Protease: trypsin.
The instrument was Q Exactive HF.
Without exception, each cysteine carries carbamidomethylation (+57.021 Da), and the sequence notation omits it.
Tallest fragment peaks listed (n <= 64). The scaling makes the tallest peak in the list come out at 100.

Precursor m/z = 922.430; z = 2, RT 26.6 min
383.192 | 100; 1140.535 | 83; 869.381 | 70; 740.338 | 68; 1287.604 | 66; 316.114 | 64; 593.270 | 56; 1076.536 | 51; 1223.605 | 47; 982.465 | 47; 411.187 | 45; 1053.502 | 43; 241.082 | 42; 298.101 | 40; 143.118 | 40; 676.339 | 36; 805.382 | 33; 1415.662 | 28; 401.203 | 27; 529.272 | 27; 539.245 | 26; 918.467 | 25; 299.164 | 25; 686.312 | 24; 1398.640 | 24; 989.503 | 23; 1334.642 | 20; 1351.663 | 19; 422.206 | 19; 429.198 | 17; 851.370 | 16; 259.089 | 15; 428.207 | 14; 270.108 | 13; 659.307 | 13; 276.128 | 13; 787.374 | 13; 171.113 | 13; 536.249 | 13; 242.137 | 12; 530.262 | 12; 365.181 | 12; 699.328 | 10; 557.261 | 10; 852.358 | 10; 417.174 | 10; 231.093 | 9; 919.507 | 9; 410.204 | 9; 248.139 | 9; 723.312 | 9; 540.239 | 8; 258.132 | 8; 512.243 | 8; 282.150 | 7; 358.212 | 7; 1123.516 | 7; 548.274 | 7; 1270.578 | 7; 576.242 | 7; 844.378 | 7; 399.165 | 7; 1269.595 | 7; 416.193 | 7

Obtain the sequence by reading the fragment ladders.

With m/z 922.430 and charge 2+, the precursor has a neutral mass of 1842.845 Da.

The y series goes from the C-terminus, and its starting value is water plus a proton (19.018):
y? 422.206: +403.188 = an unresolved gap
y? 536.249: +114.043 = N
y? 593.270: +57.021 = G
y? 740.338: +147.068 = F
y? 869.381: +129.043 = E
y? 982.465: +113.084 = L/I
y? 1053.502: +71.037 = A
y? 1140.535: +87.033 = S
y? 1287.604: +147.069 = F
y? 1415.662: +128.058 = Q
MH+ - last y ion: 428.19 = an unresolved gap

b series read N-terminus first; origin at a proton (1.007):
b2 259.089: +258.082 = tentatively E + E
b3 316.114: +57.025 = G
b4 429.198: +113.084 = L/I
b5 557.261: +128.063 = Q

Sequence with mass gaps: [258.082]GLQFSALEFGN[403.188]. L = Leu or Ile.

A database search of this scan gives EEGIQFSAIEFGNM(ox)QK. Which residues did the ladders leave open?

258.082: EE, 258.085 by calculation
403.188: M(ox)QK, 403.189 by calculation
Calculated mass 1842.846 Da; observed 1842.845 Da.

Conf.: 0.99
Peak identities:
143.118,internal GI-28
171.113,internal GI
241.082,b2-18
259.089,b2
298.101,b3-18
316.114,b3
401.203,a4
411.187,b4-18
422.206,y3
429.198,b4
529.272,y5-64
536.249,y4
539.245,b5-18
557.261,b5
576.242,y5-17
593.270,y5
676.339,y6-64
686.312,b6-18
699.328,y12-18^2
723.312,y6-17
740.338,y6
805.382,y7-64
844.378,b8-18
851.370,y7-18
852.358,y7-17
869.381,y7
918.467,y8-64
982.465,y8
989.503,y9-64
1053.502,y9
1076.536,y10-64
1123.516,y10-17
1140.535,y10
1223.605,y11-64
1269.595,y11-18
1270.578,y11-17
1287.604,y11
1351.663,y12-64
1398.640,y12-17
1415.662,y12